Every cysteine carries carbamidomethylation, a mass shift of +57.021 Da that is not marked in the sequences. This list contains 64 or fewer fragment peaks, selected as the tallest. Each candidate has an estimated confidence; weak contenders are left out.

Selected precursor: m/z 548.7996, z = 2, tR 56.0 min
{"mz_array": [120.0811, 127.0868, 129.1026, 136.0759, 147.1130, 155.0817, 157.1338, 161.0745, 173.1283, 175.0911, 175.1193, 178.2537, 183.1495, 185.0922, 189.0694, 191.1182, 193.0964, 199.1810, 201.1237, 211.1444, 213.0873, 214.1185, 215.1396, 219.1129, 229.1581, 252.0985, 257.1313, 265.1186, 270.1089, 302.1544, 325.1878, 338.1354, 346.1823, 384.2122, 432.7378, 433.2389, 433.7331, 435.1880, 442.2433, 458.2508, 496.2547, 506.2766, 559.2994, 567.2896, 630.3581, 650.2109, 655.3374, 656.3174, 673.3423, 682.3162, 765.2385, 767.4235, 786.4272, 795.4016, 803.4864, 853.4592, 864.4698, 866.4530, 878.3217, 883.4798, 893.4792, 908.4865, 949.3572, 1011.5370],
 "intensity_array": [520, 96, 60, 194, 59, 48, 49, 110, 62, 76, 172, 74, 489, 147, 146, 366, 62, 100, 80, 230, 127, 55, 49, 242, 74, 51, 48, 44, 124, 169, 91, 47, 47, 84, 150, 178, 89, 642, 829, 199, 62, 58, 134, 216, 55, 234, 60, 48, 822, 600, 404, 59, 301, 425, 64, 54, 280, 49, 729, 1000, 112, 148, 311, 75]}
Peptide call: GGVPINTPWR (0.99)
Modified residues: none | Theoretical neutral mass: 1095.5825 Da | Mass error: +1.9 ppm | Intensity explained: 32% | Order not shown by the fragments: G1-V3, P8-W9
Annotation:
y1	175.1193
y3	458.2508
y4	559.2994
y5	673.3423
y6	786.4272
y7	883.4798
y7++	442.2433
b3	214.1185
y5-H2O	655.3374
y5-NH3	656.3174
y7-NH3	866.4530
y7-H2O++	433.2389
y7-NH3++	433.7331
internal PIN	325.1878
Likely co-fragmented peptide: GMLIDATYGR [z=2] - b2 189.0694, b3 302.1544, y4 496.2547, y5 567.2896, y6 682.3162, y7 795.4016, y8 908.4865

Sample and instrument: Sample species: Moorella thermoacetica ATCC 39073. The sample was digested using trypsin. Run on Orbitrap Fusion Lumos, fragmented with HCD.